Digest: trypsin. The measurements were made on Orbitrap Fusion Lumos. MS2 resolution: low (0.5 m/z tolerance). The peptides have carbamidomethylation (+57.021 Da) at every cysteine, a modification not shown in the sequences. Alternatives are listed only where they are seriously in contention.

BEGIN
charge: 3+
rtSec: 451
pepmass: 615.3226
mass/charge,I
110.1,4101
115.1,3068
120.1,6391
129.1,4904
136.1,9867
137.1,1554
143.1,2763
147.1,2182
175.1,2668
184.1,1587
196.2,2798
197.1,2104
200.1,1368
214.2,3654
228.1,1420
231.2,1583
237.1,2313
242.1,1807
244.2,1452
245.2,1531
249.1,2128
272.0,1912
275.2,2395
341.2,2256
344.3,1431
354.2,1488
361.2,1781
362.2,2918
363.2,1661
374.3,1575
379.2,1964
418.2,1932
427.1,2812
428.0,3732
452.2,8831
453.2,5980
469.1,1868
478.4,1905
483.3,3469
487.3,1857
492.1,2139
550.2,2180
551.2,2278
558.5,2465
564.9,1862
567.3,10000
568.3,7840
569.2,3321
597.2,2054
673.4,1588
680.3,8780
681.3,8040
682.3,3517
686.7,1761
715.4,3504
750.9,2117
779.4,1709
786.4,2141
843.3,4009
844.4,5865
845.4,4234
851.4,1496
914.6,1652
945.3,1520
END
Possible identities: {"AAGSGAGGGGSAEQLDALVKK": "near certain"}
Elemental formula: C76H130N24O29; Theoretical neutral mass: 1842.9436 Da; Precursor error: +1.3 ppm; Intensity explained: 20%; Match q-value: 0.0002; Order not shown by the fragments: G7-E13
Peak assignments:
mz,ion
147.1,y1
275.2,y2
374.3,y3
487.3,y4
244.2,y4 2+
558.5,y5
673.4,y6
786.4,y7
914.6,y8
715.4,y15 2+
750.9,y16 2+
779.4,y17 2+
851.4,y19 2+
143.1,b2
200.1,b3
344.3,b5
129.1,y1-H2O
115.1,a2